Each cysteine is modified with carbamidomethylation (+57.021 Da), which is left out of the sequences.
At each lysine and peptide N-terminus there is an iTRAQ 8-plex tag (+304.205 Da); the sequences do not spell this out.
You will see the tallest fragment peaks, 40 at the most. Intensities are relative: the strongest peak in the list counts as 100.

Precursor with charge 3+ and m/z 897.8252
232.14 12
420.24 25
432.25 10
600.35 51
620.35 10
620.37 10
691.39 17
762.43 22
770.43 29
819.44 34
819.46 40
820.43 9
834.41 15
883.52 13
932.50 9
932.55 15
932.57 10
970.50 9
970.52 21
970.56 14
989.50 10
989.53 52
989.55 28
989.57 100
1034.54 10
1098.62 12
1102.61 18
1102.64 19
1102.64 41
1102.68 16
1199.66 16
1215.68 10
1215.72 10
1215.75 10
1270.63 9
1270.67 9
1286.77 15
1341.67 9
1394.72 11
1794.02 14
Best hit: DLSAAGIGLLAAATQSLSM[Oxidation]PASLGR, near certain, 99%
Mods: oxidation on M19
Chemical formula: C108[13C]7H199N32[15N]O38S
From protein: Matrin 3 (MATR3, A0ABI7ZM62)
Residues: 20-44
Taxon: Felis catus
Measured neutral mass: 2690.454 Da
Matched peaks: y6 at 600.35, b9 at 1102.64, b6 at 819.46, b8 at 989.55, b1 at 420.24, b5 at 762.43, b4 at 691.39, b11 at 1286.77, y8 at 834.41, b7 at 932.55, y2 at 232.14, b10 at 1215.72, b3 at 620.35, y10 at 1034.54, y4 at 432.25, y13-CH4SO at 1270.67

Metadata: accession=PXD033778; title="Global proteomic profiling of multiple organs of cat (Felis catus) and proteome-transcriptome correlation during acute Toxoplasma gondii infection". Species sampled: Felis catus. The sample: time: 7 days post-infection. The enzyme used for digestion was trypsin. Mass spectrometer: TripleTOF 5600.